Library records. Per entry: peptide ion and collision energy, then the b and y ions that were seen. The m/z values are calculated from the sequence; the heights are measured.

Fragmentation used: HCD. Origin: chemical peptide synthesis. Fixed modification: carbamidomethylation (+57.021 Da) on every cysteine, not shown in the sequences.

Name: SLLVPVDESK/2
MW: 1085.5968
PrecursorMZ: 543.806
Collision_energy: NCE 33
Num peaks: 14
147.113 8 y1
201.123 59 b2
234.145 16 y2
314.207 40 b3
337.671 12 y6(2+)
363.187 7 y3
387.206 1 y7(2+)
413.276 2 b4
478.214 12 y4
500.290 1 y9(2+)
577.283 6 y5
674.336 100 y6
773.404 21 y7
886.488 18 y8

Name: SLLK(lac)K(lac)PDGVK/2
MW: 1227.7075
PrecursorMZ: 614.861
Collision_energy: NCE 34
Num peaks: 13
147.113 43 y1
201.123 70 b2
258.145 6 y5(2+)
303.203 34 y3
314.207 33 b3
418.230 7 y4
458.261 11 y7(2+)
514.324 22 b4
514.803 92 y8(2+)
515.282 100 y5
715.398 98 y6
915.515 82 y7
1028.599 72 y8

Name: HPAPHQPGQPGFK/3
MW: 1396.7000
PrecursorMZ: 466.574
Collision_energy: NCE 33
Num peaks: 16
147.113 19 y1
235.119 53 b2
270.638 14 b5(2+)
294.181 13 y2
306.156 19 b3
334.667 17 b6(2+)
351.203 9 y3
365.698 14 y7(2+)
403.209 39 b4
448.255 100 y4
475.733 7 b9(2+)
540.268 43 b5
546.783 9 y10(2+)
633.336 12 y6
668.326 6 b6
730.388 91 y7

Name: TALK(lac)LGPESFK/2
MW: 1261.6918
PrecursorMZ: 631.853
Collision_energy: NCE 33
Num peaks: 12
147.113 59 y1
173.092 41 b2
286.176 17 b3
294.181 8 y2
381.213 15 y3
486.292 15 b4
489.269 3 y8(2+)
607.309 25 y5
664.330 94 y6
777.414 100 y7
977.530 46 y8
1090.614 24 y9

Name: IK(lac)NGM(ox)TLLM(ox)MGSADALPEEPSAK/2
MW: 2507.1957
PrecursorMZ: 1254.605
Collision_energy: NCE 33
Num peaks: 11
147.113 5 y1
218.150 10 y2
305.182 7 y3
314.207 7 b2
402.235 80 y4
428.250 5 b3
531.277 10 y5
757.373 100 y7
870.457 9 y8
941.494 7 y9
1402.652 5 y14

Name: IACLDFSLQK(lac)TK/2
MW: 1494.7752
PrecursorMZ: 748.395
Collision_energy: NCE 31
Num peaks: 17
147.113 29 y1
185.128 53 b2
248.160 21 y2
345.159 4 b3
448.277 51 y3
573.270 6 b5
576.335 31 y4
656.334 1 y10(2+)
689.419 35 y5
720.339 2 b6
776.451 60 y6
807.371 1 b7
920.455 1 b8
923.520 53 y7
1038.547 100 y8
1151.631 51 y9
1311.661 1 y10

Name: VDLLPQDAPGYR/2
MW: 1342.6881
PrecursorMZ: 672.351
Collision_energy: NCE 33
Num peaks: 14
175.119 8 y1
215.103 13 b2
328.187 34 b3
441.271 1 b4
452.220 21 y8(2+)
492.257 10 y4
508.762 1 y9(2+)
563.294 24 y5
678.321 12 y6
806.379 8 y7
903.432 100 y8
1016.516 5 y9
1129.600 2 y10
1244.627 1 y11

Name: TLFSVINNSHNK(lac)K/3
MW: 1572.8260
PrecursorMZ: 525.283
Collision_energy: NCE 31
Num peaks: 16
147.113 100 y1
215.139 48 b2
343.185 2 y5(2+)
362.207 8 b3
457.228 28 y7(2+)
461.272 2 y3
513.770 17 y8(2+)
563.304 9 y9(2+)
598.331 2 y4
606.820 20 y10(2+)
680.354 32 y11(2+)
685.363 9 y5
799.406 9 y6
913.449 28 y7
1026.533 13 y8
1125.601 6 y9

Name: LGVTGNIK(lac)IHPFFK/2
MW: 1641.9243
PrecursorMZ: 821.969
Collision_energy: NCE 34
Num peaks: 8
147.113 10 y1
171.113 5 b2
270.181 3 b3
371.229 8 b4
428.250 5 b5
542.293 20 b6
968.578 2 b9
1101.646 100 y8

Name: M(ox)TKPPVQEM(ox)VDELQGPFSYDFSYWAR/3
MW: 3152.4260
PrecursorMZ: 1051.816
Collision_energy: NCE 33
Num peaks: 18
175.119 51 y1
246.156 14 y2
249.090 20 b2
377.185 9 b3
432.235 11 y3
464.234 14 b8(2+)
537.752 13 b9(2+)
595.299 18 y4
644.799 15 b11(2+)
682.331 19 y5
798.418 16 b7
829.399 53 y6
944.426 32 y7
1107.489 38 y8
1194.521 54 y9
1438.643 53 y11
1495.664 100 y12
1623.723 18 y13

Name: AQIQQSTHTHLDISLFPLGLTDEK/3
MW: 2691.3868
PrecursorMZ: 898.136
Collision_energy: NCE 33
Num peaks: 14
147.113 43 y1
200.103 90 b2
276.155 25 y2
313.187 100 b3
441.246 5 b4
492.230 90 y4
605.314 33 y5
656.336 14 b6
662.336 19 y6
737.376 4 b13(2+)
775.420 17 y7
968.512 7 y17(2+)
1132.549 6 b10
1190.611 15 y21(2+)